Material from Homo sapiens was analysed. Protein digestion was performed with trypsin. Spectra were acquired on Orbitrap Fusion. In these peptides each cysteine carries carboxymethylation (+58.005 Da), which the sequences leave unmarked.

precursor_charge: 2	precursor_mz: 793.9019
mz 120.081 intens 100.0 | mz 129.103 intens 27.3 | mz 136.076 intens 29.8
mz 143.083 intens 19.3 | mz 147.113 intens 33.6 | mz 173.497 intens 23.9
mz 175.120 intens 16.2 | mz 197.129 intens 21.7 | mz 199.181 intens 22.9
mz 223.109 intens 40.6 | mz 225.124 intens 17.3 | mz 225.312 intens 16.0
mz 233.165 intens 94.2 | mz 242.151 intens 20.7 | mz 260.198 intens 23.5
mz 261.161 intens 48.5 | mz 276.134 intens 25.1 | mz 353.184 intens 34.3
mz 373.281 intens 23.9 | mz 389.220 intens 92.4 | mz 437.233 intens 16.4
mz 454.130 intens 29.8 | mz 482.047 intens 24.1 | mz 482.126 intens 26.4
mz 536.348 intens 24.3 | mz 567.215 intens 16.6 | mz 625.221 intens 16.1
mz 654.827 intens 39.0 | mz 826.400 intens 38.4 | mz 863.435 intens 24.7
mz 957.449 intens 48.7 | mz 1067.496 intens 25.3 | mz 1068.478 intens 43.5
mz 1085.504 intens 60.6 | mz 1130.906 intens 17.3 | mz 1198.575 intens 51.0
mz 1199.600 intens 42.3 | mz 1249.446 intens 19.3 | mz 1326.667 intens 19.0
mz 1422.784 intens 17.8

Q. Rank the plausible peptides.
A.
* LFQLQMCEYLIK (prob. 0.99)

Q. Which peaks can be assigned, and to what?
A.
- imm(F), 120.08
- a2, 233.17
- b3, 389.22
- y8, 1085.50
- y9, 1198.58
- y7, 957.45
- b2, 261.16
- y8-NH3, 1068.48
- y10-H2O(2+), 654.83
- y6, 826.40
- y1, 147.11
- CEY internal, 454.13
- imm(Y), 136.08
- y1-H2O, 129.10
- y8-H2O, 1067.50
- FQ internal, 276.13
- y4, 536.35
- y3, 373.28
- y2, 260.20
- QL internal, 242.15
- y10, 1326.67
- CEYL internal, 567.22

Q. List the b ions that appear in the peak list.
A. b2 and b3.